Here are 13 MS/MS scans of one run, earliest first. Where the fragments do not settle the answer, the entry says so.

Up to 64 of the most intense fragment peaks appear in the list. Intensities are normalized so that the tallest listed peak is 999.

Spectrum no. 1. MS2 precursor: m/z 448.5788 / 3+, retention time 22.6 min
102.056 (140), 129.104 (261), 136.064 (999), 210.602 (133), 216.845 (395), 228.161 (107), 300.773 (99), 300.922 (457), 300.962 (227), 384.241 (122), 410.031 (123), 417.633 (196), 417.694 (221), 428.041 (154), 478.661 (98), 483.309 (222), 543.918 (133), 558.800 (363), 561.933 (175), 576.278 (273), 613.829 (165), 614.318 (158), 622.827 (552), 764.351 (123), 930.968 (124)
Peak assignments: {"622.827": "y11(2+)", "558.800": "y10(2+)", "576.278": "y5", "483.309": "b4", "613.829": "y11-H2O(2+)", "614.318": "y11-NH3(2+)", "102.056": "imm. E", "764.351": "y7", "384.241": "b3"}
Shortlist:
1. VQRVPSTESQGR (99%)
PTMs: none
Elemental formula: C54H94N20O20
Calculated mass: 1342.6953 Da
Matched intensity: 35%

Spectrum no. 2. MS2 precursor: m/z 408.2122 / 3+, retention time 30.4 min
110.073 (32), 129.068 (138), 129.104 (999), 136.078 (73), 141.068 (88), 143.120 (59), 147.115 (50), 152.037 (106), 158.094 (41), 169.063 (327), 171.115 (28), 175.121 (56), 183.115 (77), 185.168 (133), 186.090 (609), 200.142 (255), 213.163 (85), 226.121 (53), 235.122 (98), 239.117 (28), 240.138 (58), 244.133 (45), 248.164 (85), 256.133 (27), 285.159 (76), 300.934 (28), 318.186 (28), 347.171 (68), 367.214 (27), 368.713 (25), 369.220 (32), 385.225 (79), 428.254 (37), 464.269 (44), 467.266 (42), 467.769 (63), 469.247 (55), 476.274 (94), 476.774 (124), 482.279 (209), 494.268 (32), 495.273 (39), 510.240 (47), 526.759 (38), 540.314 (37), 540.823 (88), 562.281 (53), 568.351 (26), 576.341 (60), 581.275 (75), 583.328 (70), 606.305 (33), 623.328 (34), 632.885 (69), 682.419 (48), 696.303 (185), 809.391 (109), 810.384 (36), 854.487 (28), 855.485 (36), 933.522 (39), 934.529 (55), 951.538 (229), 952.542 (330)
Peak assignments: {"696.303": "y6", "809.391": "y7", "581.275": "y5", "136.078": "imm. Y", "347.171": "y3", "143.120": "a2", "175.121": "y1", "469.247": "y8(2+)", "562.281": "y10(2+)", "510.240": "y4", "158.094": "y1-NH3", "526.759": "y9(2+)", "171.115": "b2"}
Shortlist:
1. VADKIDAYGDR (90%)
PTMs: none
Elemental formula: C52H83N15O19
Calculated mass: 1221.5990 Da
Matched intensity: 14%
Organism: Carnobacterium maltaromaticum

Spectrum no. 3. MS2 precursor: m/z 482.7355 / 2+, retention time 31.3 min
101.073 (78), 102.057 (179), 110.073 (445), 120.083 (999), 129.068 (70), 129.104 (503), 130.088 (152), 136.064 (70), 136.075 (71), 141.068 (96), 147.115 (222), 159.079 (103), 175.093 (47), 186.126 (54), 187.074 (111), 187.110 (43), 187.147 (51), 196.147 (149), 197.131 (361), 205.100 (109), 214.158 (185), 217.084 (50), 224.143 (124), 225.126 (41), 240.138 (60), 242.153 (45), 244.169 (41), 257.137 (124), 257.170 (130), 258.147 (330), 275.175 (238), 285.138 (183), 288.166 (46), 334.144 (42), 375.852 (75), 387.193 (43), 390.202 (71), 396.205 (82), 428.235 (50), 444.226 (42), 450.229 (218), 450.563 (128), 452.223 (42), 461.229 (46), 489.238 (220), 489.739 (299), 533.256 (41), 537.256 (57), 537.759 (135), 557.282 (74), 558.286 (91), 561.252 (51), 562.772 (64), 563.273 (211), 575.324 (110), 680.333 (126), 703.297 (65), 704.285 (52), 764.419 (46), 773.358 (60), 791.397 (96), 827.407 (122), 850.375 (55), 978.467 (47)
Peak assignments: {"120.083": "imm. F", "129.104": "y1-H2O", "110.073": "imm. H", "258.147": "y2-H2O", "147.115": "y1", "285.138": "b2", "102.057": "imm. E", "130.088": "y1-NH3", "680.333": "y5", "827.407": "y6", "101.073": "imm. Q", "561.252": "b4", "387.193": "y3-NH3", "533.256": "a4"}
Shortlist:
1. HFFEQEK (99%)
PTMs: none
Elemental formula: C45H61N11O13
Calculated mass: 963.4450 Da
Matched intensity: 41%
Organism: Carnobacterium maltaromaticum

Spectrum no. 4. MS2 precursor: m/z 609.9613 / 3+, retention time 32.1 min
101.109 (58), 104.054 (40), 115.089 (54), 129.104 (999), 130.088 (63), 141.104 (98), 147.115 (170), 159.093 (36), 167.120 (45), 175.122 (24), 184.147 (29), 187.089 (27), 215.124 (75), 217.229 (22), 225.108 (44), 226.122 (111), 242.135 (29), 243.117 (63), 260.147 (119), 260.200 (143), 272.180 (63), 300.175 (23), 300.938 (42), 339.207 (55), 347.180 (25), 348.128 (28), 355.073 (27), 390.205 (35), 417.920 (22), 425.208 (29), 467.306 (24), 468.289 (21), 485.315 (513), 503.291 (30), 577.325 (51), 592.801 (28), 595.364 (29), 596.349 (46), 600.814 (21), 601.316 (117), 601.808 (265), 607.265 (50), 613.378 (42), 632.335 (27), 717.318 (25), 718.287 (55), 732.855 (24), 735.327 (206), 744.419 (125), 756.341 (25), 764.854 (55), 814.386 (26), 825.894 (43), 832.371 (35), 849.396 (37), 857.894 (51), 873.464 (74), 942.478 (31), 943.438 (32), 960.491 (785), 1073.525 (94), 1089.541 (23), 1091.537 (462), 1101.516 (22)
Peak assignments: {"129.104": "y1-H2O", "147.115": "y1", "272.180": "a2", "130.088": "y1-NH3", "101.109": "imm. K", "764.854": "y13(2+)", "857.894": "y14(2+)", "825.894": "y14-CH4SO(2+)", "104.054": "imm. M", "159.093": "imm. W", "390.205": "y3", "503.291": "y4", "632.335": "y5", "756.341": "y13-NH3(2+)", "732.855": "y13-CH4SO(2+)", "300.175": "b2"}
Shortlist:
1. LWGNHANQM[Oxidation]QEINEK (90%)
PTMs: oxidation on M9
Elemental formula: C77H118N24O26S
Calculated mass: 1826.8370 Da
Matched intensity: 29%
Organism: Carnobacterium maltaromaticum
Looks chimeric with: KMSEMQPQLK [z=2] - b2 260.147, y2 260.200, b3 347.180, y4 485.315, b5 607.265, y5 613.378, b6 735.327, y6 744.419, y7 873.464, y8 960.491, b9 1073.525, y9 1091.537

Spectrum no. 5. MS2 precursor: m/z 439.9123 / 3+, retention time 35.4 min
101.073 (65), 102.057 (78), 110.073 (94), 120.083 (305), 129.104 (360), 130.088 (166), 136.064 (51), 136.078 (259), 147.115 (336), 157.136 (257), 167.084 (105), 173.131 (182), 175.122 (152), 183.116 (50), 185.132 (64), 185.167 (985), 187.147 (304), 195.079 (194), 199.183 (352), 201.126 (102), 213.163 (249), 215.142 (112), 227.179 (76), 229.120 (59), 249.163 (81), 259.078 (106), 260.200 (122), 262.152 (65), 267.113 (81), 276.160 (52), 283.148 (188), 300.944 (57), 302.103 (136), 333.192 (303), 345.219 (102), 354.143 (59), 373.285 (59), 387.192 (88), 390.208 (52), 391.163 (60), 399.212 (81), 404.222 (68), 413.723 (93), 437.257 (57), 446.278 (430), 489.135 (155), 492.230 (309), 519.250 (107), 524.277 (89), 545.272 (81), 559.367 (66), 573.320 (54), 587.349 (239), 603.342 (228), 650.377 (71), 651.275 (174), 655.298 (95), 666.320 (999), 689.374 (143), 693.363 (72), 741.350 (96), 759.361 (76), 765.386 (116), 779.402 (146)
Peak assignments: {"446.278": "y4", "333.192": "y3", "175.122": "y1", "741.350": "b7-H2O", "102.057": "imm. E", "759.361": "b7", "559.367": "y5", "262.152": "y2"}
Shortlist:
1. KDVEEGTILASR (90%)
PTMs: none
Elemental formula: C55H96N16O21
Calculated mass: 1316.6936 Da
Matched intensity: 12%
Organism: Carnobacterium maltaromaticum
Looks chimeric with: VIFDQEK [z=2] - y1 147.115, b2 213.163, y2 276.160, y3 404.222, y4 519.250, y5 666.320, y6 779.402

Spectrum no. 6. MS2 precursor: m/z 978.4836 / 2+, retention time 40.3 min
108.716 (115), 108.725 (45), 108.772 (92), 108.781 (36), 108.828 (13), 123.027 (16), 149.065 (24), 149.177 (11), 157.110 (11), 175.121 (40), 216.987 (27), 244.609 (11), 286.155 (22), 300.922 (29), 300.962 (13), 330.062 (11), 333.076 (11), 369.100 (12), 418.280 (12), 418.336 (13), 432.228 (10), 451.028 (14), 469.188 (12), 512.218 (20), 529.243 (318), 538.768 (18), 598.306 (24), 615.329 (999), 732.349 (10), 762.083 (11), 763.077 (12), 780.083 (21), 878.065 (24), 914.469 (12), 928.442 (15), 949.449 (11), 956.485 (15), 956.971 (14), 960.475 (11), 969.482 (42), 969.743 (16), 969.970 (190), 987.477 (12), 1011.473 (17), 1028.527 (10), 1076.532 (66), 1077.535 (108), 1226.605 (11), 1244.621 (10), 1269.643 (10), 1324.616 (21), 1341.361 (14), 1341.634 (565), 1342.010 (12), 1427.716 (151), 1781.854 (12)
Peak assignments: {"615.329": "y5", "1341.634": "b12", "529.243": "b5", "969.970": "prec-NH3(2+)", "1427.716": "y12", "969.482": "prec-H2O(2+)", "175.121": "y1", "598.306": "y5-NH3", "286.155": "b2", "1324.616": "b12-NH3", "512.218": "b5-NH3", "928.442": "b8", "1781.854": "b16", "1226.605": "b11", "157.110": "y1-H2O", "1028.527": "y9"}
Shortlist:
1. REGADWNVGIQDPNQTR (90%)
PTMs: none
Elemental formula: C81H126N28O29
Calculated mass: 1954.9246 Da
Matched intensity: 72%
Organism: Carnobacterium maltaromaticum

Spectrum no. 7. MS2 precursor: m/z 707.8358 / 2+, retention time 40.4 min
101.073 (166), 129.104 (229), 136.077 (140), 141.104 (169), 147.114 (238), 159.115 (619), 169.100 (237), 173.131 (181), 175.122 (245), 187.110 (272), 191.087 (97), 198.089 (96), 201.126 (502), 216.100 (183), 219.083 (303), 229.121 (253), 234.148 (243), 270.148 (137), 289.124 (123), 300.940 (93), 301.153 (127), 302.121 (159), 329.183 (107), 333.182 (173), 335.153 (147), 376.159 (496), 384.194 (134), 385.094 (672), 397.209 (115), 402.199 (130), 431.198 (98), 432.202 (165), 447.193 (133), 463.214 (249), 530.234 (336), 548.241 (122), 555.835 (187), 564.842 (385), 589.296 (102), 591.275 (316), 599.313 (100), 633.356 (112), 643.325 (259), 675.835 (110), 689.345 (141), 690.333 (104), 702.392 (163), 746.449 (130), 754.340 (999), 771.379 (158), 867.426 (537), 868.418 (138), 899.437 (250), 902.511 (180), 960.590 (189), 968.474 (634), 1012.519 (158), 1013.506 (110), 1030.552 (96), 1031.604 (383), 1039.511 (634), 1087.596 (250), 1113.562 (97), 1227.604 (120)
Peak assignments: {"754.340": "y5", "968.474": "y7", "1039.511": "y8", "867.426": "y6", "201.126": "a2", "376.159": "b3", "530.234": "b5-H2O", "591.275": "y4", "643.325": "b6-H2O", "229.121": "b2", "463.214": "y3", "175.122": "y1", "101.073": "imm. Q", "335.153": "y2", "136.077": "imm. Y", "447.193": "b4", "548.241": "b5", "675.835": "prec-CH4SO(2+)"}
Shortlist:
1. DIM[Oxidation]ATIYQQC[Carbamidomethyl]R (99%)
PTMs: oxidation on M3 and carbamidomethylation on C10
Elemental formula: C58H95N17O20S2
Calculated mass: 1413.6381 Da
Matched intensity: 42%
Organism: Carnobacterium maltaromaticum

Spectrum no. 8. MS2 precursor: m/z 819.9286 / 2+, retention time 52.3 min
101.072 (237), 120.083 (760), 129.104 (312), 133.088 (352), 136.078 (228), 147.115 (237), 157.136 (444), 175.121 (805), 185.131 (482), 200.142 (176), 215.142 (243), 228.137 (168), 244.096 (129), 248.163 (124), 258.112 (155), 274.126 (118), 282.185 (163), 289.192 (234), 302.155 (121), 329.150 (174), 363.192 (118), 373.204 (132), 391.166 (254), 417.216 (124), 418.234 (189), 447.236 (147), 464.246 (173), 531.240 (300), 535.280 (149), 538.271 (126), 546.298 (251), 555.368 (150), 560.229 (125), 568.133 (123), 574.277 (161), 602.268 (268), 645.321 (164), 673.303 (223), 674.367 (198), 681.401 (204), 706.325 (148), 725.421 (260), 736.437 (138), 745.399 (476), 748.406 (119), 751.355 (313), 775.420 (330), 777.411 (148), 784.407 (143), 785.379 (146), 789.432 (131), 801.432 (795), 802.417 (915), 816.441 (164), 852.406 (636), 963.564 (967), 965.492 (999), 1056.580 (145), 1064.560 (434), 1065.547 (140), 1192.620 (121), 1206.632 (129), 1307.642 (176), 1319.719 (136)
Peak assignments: {"965.492": "y9", "120.083": "imm. F", "852.406": "y8", "185.131": "b2", "157.136": "a2", "1064.560": "y10", "751.355": "y7", "129.104": "y1-H2O", "391.166": "internal-FDQ", "147.115": "y1", "101.072": "imm. Q", "1307.642": "y12", "464.246": "y4", "645.321": "y12-H2O(2+)", "535.280": "y5", "784.407": "y14(2+)", "248.163": "y2", "1192.620": "y11", "363.192": "y3"}
Shortlist:
1. ALFDQVITSEATDTK (99%)
PTMs: none
Elemental formula: C71H115N17O27
Calculated mass: 1637.8148 Da
Matched intensity: 36%
Organism: Carnobacterium maltaromaticum

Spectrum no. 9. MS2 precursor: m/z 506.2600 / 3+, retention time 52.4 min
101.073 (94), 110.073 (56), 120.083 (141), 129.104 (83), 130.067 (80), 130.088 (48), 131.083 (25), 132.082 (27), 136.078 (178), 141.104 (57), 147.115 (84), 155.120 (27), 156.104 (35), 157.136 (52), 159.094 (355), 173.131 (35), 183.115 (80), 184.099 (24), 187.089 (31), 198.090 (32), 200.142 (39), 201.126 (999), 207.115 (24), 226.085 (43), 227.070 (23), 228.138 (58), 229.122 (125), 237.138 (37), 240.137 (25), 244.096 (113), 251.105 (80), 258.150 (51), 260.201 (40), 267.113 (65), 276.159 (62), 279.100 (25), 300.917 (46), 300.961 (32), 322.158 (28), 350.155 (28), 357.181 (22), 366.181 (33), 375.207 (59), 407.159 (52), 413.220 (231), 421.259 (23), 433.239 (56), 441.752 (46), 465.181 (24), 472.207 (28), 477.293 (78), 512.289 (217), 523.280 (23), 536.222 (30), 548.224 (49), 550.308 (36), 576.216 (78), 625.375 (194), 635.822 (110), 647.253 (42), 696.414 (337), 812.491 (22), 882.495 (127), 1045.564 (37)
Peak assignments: {"201.126": "a2", "159.094": "imm. W", "696.414": "y6", "413.220": "y3", "512.289": "y4", "625.375": "y5", "136.078": "imm. Y", "882.495": "y7", "229.122": "b2", "244.096": "internal-QD", "635.822": "y10-H2O(2+)", "101.073": "imm. Q", "147.115": "y1", "129.104": "y1-H2O", "251.105": "internal-DY-CO", "267.113": "internal-HE", "276.159": "y2", "433.239": "y7-NH3(2+)", "110.073": "imm. H", "407.159": "internal-QDY", "258.150": "y2-H2O", "130.088": "y1-NH3", "441.752": "y7(2+)", "237.138": "internal-VH", "1045.564": "y8", "366.181": "internal-VHE", "536.222": "internal-DYWA", "350.155": "internal-YW", "322.158": "internal-YW-CO", "472.207": "b4", "279.100": "internal-DY", "465.181": "internal-DYW", "207.115": "y3(2+)", "421.259": "internal-AIVH", "523.280": "y8(2+)", "357.181": "b3"}
Shortlist:
1. DLQDYWAIVHEK (99%)
PTMs: none
Elemental formula: C70H101N17O21
Calculated mass: 1515.7358 Da
Matched intensity: 76%
Organism: Carnobacterium maltaromaticum

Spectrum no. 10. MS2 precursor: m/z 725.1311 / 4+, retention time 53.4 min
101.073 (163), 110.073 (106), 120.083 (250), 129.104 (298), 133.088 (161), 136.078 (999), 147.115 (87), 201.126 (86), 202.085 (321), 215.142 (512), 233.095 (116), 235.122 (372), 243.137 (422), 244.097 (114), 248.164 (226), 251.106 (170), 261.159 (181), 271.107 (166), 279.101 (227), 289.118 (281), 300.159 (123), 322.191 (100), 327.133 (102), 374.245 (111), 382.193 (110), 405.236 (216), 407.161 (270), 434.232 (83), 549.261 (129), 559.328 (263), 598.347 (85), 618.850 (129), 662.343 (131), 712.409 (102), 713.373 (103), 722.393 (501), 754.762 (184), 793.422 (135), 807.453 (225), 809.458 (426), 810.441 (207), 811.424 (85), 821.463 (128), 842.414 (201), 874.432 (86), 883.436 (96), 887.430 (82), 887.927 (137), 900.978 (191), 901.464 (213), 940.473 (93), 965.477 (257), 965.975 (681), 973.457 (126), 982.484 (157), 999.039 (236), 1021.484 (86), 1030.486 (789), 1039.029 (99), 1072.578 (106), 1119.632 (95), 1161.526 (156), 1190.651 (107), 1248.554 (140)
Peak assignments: {"136.078": "imm. Y", "722.393": "y7", "235.122": "internal-PH", "129.104": "y1-H2O", "407.161": "b3", "559.328": "y6", "120.083": "imm. F", "999.039": "y20(2+)", "279.101": "b2", "900.978": "y18(2+)", "261.159": "y3", "251.106": "a2", "101.073": "imm. Q", "982.484": "b18(2+)", "793.422": "y23(3+)", "821.463": "y8", "244.097": "internal-DQ", "374.245": "y4", "382.193": "internal-PHF", "110.073": "imm. H", "1072.578": "y21(2+)", "1039.029": "b19(2+)", "1119.632": "y11", "147.115": "y1", "201.126": "internal-TV"}
Shortlist:
1. YDQIPHFPVSTVEGHAGQLVYGQLGGK (99%)
PTMs: none
Elemental formula: C132H197N35O39
Calculated mass: 2896.4508 Da
Matched intensity: 41%
Organism: Carnobacterium maltaromaticum

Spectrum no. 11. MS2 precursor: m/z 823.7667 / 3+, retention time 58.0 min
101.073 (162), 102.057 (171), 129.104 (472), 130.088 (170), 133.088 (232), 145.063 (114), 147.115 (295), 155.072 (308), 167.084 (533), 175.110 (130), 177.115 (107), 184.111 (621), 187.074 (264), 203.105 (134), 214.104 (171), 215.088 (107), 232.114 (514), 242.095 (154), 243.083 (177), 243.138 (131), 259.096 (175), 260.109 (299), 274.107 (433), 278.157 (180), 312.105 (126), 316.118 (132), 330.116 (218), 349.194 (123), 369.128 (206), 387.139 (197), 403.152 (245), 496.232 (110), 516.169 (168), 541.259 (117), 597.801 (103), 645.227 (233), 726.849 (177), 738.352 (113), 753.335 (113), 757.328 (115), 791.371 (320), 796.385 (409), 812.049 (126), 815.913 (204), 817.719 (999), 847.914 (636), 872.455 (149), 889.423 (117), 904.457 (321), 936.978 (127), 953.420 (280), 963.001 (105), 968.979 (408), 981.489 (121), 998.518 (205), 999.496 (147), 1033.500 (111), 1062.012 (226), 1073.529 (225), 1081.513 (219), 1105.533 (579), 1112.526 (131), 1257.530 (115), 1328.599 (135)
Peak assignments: {"129.104": "y1-H2O", "147.115": "y1", "998.518": "y18(2+)", "130.088": "y1-NH3", "872.455": "y16-H2O(2+)", "203.105": "b2", "175.110": "a2", "963.001": "y17(2+)"}
Shortlist:
1. TTGTIAYTVNIDHTLASAYDTLK (60%)

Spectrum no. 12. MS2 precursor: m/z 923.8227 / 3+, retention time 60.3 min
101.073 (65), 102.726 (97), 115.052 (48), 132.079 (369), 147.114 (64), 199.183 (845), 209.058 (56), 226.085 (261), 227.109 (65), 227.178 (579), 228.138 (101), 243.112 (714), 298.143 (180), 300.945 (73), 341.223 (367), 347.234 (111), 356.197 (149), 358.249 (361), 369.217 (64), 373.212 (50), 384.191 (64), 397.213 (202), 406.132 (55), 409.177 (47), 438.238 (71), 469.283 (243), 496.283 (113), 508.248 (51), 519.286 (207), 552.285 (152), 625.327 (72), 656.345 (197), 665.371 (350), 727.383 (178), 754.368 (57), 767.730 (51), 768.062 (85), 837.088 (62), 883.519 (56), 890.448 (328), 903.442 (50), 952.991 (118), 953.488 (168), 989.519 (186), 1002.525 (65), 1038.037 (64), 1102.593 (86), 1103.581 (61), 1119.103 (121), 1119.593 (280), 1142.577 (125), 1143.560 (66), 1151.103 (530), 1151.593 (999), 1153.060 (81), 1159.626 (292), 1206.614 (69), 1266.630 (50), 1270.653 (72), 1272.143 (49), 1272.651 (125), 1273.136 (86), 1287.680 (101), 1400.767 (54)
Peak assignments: {"199.183": "a2", "227.178": "b2", "341.223": "b3", "890.448": "y8", "1159.626": "y11", "469.283": "b4", "519.286": "y5", "397.213": "internal-PEAV", "656.345": "y6", "989.519": "y9", "298.143": "internal-PEA", "727.383": "y7", "953.488": "y17(2+) 13C", "356.197": "internal-INQ", "1272.651": "y23(2+) 13C", "952.991": "y17(2+)", "496.283": "internal-PEAVV", "347.234": "y3", "1287.680": "y12", "625.327": "internal-PEAVVE", "1270.653": "y12-NH3", "1206.614": "y22-NH3(2+)", "101.073": "imm. Q", "1002.525": "y18(2+)", "1038.037": "y19(2+)", "147.114": "y1", "406.132": "internal-EEM[Oxidation]", "1400.767": "y13", "1272.143": "y23(2+)"}
Shortlist:
1. IINQPEAVVEEM[Oxidation]LQGLVYAHGDSIK (99%)
PTMs: oxidation on M12
Elemental formula: C122H197N31O40S
Calculated mass: 2768.4055 Da
Matched intensity: 48%
Organism: Carnobacterium maltaromaticum

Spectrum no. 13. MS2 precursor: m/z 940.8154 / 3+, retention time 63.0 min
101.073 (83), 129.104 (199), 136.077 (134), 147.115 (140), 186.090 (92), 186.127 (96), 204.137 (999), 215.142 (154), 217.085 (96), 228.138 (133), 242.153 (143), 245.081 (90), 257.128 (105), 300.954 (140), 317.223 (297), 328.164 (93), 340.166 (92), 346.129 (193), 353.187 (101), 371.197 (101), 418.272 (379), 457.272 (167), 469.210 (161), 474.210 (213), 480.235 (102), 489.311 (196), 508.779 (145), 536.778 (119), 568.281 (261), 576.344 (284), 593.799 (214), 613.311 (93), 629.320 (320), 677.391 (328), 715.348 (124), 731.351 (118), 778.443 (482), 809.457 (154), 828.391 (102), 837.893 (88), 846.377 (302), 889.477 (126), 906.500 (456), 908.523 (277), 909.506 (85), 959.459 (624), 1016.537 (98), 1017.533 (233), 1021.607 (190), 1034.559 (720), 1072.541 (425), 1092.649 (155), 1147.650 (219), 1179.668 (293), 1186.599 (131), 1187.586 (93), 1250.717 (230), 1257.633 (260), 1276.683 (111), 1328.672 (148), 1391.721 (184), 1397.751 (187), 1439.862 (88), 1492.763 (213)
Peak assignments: {"204.137": "y2", "1034.559": "y10", "959.459": "b8", "778.443": "y8", "906.500": "y9", "1072.541": "b9", "418.272": "y4", "677.391": "y7", "629.320": "b11(2+)", "846.377": "b7", "317.223": "y3", "576.344": "y6", "568.281": "b5", "1257.633": "b11", "1017.533": "y10-NH3", "1147.650": "y11", "593.799": "b10(2+)", "1492.763": "y14", "129.104": "y1-H2O", "489.311": "y5", "346.129": "internal-TDE", "1391.721": "y13", "469.210": "b4", "215.142": "internal-TI", "1328.672": "b12", "508.779": "y10-H2O(2+)", "242.153": "internal-IQ", "147.115": "y1", "136.077": "imm. Y", "228.138": "internal-LN", "1186.599": "b10", "889.477": "y9-NH3", "536.778": "b9(2+)", "731.351": "b6", "1276.683": "y12", "257.128": "internal-QQ", "828.391": "b15-H2O(2+)", "480.235": "b8(2+)", "1016.537": "y10-H2O", "186.127": "y2-H2O", "217.085": "internal-TD", "340.166": "b3", "186.090": "internal-NA", "245.081": "internal-DE", "101.073": "imm. Q"}
Shortlist:
1. TTHEVYDILNAATDEIQQTTSATIGK (99%)
PTMs: none
Elemental formula: C120H194N32O46
Calculated mass: 2819.3825 Da
Matched intensity: 79%
Looks chimeric with: EIAGLM[Oxidation]ASAIVSDSLLFK [z=2] - b4 371.197, y8 908.523, y9 1021.607, y10 1092.649, y12 1250.717, y13 1397.751

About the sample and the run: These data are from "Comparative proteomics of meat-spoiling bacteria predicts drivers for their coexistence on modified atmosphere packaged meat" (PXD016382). Sample conditions: material: bacterial cells; medium: meat simulation medium; time: exponential growth phase. Digestion protease: trypsin. Note that the data were acquired on Q Exactive HF-X with HCD fragmentation.